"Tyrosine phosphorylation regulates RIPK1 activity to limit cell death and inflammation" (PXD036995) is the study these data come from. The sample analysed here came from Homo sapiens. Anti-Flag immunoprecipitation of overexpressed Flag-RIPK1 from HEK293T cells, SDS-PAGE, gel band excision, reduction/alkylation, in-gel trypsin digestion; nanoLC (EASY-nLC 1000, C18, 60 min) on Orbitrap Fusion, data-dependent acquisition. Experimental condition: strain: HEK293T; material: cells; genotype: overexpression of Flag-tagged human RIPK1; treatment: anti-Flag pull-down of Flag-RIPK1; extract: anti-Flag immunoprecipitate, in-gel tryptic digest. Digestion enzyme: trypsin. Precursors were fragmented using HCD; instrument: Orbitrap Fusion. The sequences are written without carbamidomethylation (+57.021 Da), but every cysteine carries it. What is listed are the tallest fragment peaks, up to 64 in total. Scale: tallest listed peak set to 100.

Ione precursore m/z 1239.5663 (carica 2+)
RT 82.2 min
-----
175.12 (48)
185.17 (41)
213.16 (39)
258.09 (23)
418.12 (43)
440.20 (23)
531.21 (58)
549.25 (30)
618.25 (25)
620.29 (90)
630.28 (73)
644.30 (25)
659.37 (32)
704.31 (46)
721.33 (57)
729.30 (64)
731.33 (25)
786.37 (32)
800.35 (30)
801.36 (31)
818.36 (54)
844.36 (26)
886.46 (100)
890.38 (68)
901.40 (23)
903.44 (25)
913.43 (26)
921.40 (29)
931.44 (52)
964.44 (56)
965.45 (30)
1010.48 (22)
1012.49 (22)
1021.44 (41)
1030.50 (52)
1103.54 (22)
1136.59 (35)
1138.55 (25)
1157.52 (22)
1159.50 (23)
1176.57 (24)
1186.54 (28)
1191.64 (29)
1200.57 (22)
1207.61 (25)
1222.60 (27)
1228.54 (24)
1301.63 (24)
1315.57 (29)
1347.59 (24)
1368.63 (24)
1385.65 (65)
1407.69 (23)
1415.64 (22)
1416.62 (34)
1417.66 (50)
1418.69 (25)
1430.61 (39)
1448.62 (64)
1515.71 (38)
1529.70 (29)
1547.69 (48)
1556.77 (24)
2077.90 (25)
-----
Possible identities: no reliable match
Precursor neutral mass: 2477.118 Da